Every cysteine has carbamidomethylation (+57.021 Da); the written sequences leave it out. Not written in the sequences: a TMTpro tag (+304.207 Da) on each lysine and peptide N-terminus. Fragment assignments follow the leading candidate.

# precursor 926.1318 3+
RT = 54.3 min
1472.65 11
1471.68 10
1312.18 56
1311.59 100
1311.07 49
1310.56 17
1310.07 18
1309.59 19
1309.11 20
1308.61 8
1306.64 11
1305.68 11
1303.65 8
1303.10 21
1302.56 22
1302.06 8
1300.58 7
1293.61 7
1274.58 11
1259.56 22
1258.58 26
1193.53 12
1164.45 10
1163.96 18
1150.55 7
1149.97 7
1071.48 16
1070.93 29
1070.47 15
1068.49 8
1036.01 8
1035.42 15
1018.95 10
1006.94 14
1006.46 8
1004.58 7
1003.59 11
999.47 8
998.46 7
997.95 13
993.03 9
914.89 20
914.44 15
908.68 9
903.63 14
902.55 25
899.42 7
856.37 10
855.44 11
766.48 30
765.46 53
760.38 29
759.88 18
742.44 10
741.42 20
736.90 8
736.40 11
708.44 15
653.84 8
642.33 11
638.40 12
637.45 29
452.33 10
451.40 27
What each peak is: 451.40 is y1; 637.45 is y2; 708.44 is y3; 765.46 is y4; 902.55 is y5; 1003.59 is y6; 1305.68 is y9; 653.84 is y9^2+; 760.38 is y11^2+; 1149.97 is y19^2+; 642.33 is b3; 741.42 is b4; 855.44 is b5; 999.47 is b7; 1258.58 is b10; 1471.68 is b12; 736.40 is b12^2+; 1006.94 is b17^2+; 1070.47 is b19^2+; 452.33 is y1 isotope; 638.40 is y2 isotope; 742.44 is b4 isotope; 766.48 is y4 isotope; 903.63 is y5 isotope; 1004.58 is y6 isotope; 1259.56 is b10 isotope; 1306.64 is y9 isotope; 1472.65 is b12 isotope
Plausible peptides:
1. SSYVNGSSGDNVNSTTHGAWK - 0.99
Formula: C106[13C]14H184N30[15N]4O41
Backbone bonds with an ion: 13 of 20
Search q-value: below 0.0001
Source protein: Ig-like domain repeat protein (KY5_3740, A0A291QB17)
Location: 636-656
Species: Streptomyces formicae
Residues whose order the peaks leave open: S1-S2, G6-S7, S8-D10, N11-V12, N13-T15

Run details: The sample was obtained from Streptomyces formicae. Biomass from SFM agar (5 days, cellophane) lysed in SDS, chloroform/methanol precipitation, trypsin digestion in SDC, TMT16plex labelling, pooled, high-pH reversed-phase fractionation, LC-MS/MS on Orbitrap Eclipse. Recorded for this sample: material: whole-cell biomass; medium: SFM agar; time: 5 days growth. For digestion, trypsin was used. Data were collected with CID fragmentation on Orbitrap Eclipse. MS2 resolution: low (0.5 m/z tolerance).